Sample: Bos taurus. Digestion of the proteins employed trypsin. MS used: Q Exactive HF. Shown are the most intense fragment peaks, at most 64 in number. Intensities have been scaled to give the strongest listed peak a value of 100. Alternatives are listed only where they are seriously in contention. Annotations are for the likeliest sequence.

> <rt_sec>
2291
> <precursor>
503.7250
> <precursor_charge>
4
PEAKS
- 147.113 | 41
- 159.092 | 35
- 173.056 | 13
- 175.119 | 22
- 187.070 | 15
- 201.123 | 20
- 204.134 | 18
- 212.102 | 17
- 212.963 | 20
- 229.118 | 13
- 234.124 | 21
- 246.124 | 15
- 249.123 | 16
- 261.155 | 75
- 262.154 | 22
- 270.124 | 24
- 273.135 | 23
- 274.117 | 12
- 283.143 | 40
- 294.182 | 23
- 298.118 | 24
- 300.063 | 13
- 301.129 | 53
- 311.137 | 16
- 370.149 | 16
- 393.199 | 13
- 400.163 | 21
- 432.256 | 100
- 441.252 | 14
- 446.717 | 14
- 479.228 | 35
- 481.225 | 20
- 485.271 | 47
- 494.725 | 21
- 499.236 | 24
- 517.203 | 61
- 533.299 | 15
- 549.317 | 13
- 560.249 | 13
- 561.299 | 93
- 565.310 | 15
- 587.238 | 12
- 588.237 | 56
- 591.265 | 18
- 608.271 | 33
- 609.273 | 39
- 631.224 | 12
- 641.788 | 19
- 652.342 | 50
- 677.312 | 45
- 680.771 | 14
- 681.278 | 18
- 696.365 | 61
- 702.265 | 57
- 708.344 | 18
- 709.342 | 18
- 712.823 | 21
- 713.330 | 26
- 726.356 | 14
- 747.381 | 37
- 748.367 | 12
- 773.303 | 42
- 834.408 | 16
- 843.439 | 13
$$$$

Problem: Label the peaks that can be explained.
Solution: y1 = 147.113 | a2 = 273.135 | y2 = 294.182 | b2 = 301.129 | b3-H2O = 370.149 | y3 = 441.252 | y13+++ = 499.236 | b4 = 517.203 | a5 = 560.249 | b5 = 588.237 | y10++ = 641.788 | y5 = 652.342 | y11++ = 677.312 | b12++ = 680.771 | b12++ iso1 = 681.278 | y12++ = 712.823 | y12++ iso1 = 713.330

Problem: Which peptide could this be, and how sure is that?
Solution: HYSEAAADREDDPNFFK
Confidence: 0.99
Alternatives: none found
Probable co-eluting peptide: GDSWEGLSR/2 at m/z 503.73, with b2 = 173.056 | y1 = 175.119 | y4 = 432.256 | y5 = 561.299 | y6 = 747.381 | y7 = 834.408